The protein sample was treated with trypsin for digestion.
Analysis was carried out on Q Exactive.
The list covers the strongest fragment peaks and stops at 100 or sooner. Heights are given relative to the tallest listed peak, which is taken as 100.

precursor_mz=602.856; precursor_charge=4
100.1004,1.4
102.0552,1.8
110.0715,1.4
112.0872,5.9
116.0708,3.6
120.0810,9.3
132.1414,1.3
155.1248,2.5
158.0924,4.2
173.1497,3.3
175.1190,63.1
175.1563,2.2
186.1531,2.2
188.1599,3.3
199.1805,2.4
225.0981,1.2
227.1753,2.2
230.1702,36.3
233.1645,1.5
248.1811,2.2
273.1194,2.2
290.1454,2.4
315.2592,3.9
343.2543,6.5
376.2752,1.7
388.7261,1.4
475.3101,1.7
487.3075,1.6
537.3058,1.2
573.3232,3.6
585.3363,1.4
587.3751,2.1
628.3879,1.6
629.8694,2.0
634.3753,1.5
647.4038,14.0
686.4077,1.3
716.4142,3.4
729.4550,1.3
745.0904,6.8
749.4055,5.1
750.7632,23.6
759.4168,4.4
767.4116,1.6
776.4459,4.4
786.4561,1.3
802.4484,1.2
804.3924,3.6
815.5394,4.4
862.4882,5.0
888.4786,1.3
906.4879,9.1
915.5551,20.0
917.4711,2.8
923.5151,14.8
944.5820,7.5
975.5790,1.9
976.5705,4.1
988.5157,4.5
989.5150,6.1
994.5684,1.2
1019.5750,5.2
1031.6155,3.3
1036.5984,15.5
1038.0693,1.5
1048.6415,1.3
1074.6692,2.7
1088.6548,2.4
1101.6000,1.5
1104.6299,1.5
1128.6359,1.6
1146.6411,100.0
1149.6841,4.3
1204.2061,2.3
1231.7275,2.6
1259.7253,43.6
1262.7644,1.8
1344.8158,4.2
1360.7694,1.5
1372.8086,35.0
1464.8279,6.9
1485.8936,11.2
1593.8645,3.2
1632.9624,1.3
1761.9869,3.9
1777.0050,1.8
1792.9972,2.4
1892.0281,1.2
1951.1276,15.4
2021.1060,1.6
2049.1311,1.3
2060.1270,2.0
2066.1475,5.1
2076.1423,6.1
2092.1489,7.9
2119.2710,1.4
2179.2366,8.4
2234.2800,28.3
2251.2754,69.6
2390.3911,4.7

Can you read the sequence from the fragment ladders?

A precursor at m/z 602.856 with charge 4+ means a neutral mass of 2407.395 Da.

y ions in order from the C-terminus, measured from water plus a proton (19.018):
y1 175.1190: +156.1012 = R
y2 290.1454: +115.0264 = D
y3 647.4038: +357.2584 = K(+229.16)
y4 776.4459: +129.0421 = E
y5 923.5151: +147.0692 = F
y6 1036.5984: +113.0833 = L/I
y7 1149.6841: +113.0857 = L/I
y8 1262.7644: +113.0803 = L/I
y10 1464.8279: +202.0635 = a gap that may be A + M, or D + S (this step gives no order)
y11 1593.8645: +129.0366 = E
y12 1951.1276: +357.2631 = K(+229.16)
y13 2066.1475: +115.0199 = D
Gap from the last y ion to MH+: 342.25 = L/I with the terminal +229.16

b ions in order from the N-terminus, measured from a proton (1.007):
b1 343.2543: +342.2470 = L/I with the terminal +229.16
b3 815.5394: +472.2851 = a gap that may be D + K(+229.16) (this step gives no order)
b4 944.5820: +129.0426 = E
b5 1031.6155: +87.0335 = S
b6 1146.6411: +115.0256 = D
b7 1259.7253: +113.0842 = L/I
b8 1372.8086: +113.0833 = L/I
b9 1485.8936: +113.0850 = L/I
b10 1632.9624: +147.0688 = F
b12 2119.2710: +486.3086 = a gap that may be E + K(+229.16) (this step gives no order)
b13 2234.2800: +115.0090 = D
What is left from the last b ion to MH+ less water: 156.11 = R

It matches (+229.16)-LDK(+229.16)ESDIIIFEK(+229.16)DR, which is 2407.393 Da by calculation. Telling L from I takes more than these masses.

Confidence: confident, 99%
Ions assigned: b(6) at 1146.6411, y(1) at 175.1190, b(7) at 1259.7253, intact tag at 230.1702, b(8) at 1372.8086, b(13) at 2234.2800, y(6) at 1036.5984, y(12) at 1951.1276, y(5) at 923.5151, y(3) at 647.4038, b(9) at 1485.8936, immonium F at 120.0810, y(5)-NH3 at 906.4879, b(4) at 944.5820, y(10) at 1464.8279, b(1) at 343.2543, immonium R-NH3 at 112.0872, y(6)-NH3 at 1019.5750, internal FEK(+229.16)D at 749.4055, y(13) at 2066.1475, b(3) at 815.5394, y(4)-NH3 at 759.4168, y(4) at 776.4459, y(7) at 1149.6841, y(1)-NH3 at 158.0924, a(8) at 1344.8158, a(1) at 315.2592, b(5) at 1031.6155, y(11) at 1593.8645, a(7) at 1231.7275, internal II-CO at 199.1805, y(2) at 290.1454, internal II at 227.1753, y(2)-NH3 at 273.1194, immonium E at 102.0552, y(8) at 1262.7644, b(6)-H2O at 1128.6359, internal K(+229.16)E at 487.3075, internal FEK(+229.16) at 634.3753, y(9)-NH3 at 1360.7694, b(12) at 2119.2710, y(4)++ at 388.7261, b(10) at 1632.9624, y(13)-NH3 at 2049.1311